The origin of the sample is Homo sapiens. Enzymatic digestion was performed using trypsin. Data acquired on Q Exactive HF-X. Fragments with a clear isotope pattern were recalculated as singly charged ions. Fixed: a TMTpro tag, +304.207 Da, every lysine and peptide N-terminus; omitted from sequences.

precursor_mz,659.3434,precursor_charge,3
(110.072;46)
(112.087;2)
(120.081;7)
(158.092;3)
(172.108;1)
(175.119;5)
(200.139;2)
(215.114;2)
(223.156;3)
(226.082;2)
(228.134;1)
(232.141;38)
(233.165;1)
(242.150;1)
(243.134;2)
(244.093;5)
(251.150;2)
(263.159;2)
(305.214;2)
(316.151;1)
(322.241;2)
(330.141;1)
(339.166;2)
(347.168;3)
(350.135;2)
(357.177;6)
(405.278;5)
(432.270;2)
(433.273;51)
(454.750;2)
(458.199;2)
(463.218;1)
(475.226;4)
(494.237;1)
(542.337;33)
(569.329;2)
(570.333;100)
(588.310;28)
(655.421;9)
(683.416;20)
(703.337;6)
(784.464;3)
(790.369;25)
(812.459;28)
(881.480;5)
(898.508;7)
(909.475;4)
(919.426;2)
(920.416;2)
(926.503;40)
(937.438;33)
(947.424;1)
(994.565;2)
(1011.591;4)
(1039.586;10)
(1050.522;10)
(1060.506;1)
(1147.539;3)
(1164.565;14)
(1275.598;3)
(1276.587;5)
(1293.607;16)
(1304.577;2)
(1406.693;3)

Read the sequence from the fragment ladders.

For precursor m/z 659.3434 and charge 3+: neutral mass 1975.008 Da.

y series read C-terminus first; origin at water plus a proton (19.018):
y1 175.119: +156.101 = R
y2 232.141: +57.022 = G
y3 347.168: +115.027 = D
y4 475.226: +128.058 = Q
y5 588.310: +113.084 = L/I
y6 703.337: +115.027 = D
y7 790.369: +87.032 = S
y8 937.438: +147.069 = F
y9 1050.522: +113.084 = L/I
y10 1164.565: +114.043 = N
y11 1293.607: +129.042 = E
y12 1406.693: +113.086 = L/I
The gap from the last y ion to the whole peptide (MH+) is 569.32, which corresponds to a gap consistent with H + Q, after taking off the terminal +304.21

With a proton (1.007) as the starting point, the b ladder from the N-terminus reads:
b1 433.273: +432.266 = Q with the terminal +304.21
b2 570.333: +137.060 = H
b3 683.416: +113.083 = L/I
b4 812.459: +129.043 = E
b5 926.503: +114.044 = N
b6 1039.586: +113.083 = L/I

Peptide: QHIENLFSDLQDGR | calculated mass: 1975.008 Da. Caveat: nothing in these steps tells L from I.

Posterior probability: 0.99
Explained peaks: 570.333 b2+, 433.273 b1+, 110.072 Imm-H, 926.503 b5+, 232.141 y2+, 937.438 y8+, 542.337 a2+, 812.459 b4+, 588.310 y5+, 790.369 y7+, 683.416 b3+, 1293.607 y11+, 1164.565 y10+, 1039.586 b6+, 1050.522 y9+, 655.421 a3+, 898.508 a5+, 120.081 Imm-F, 703.337 y6+, 357.177 internal-IEN, 175.119 y1+, 1276.587 y11-NH3+, 405.278 a1+, 244.093 internal-EN, 1011.591 a6+, 909.475 b5-NH3+, 475.226 y4+, 158.092 y1-NH3+, 1275.598 y11-H2O+, 347.168 y3+, 784.464 a4+, 1406.693 y12+, 1147.539 y10-NH3+, 223.156 internal-HI-CO, 350.135 internal-FSD, 243.134 internal-IE, 200.139 internal-NL-CO, 215.114 y2-NH3+, 226.082 internal-EN-H2O, 305.214 intact tag, 251.150 internal-HI, 339.166 internal-IEN-H2O, 112.087 Imm-R-NH3, 919.426 y8-H2O+, 920.416 y8-NH3+, 458.199 y4-NH3+, 454.750 b5-H2O++, 242.150 internal-LQ, 330.141 y3-NH3+, 316.151 internal-SDL, 463.218 internal-LFSD, 494.237 internal-HIEN, 228.134 internal-NL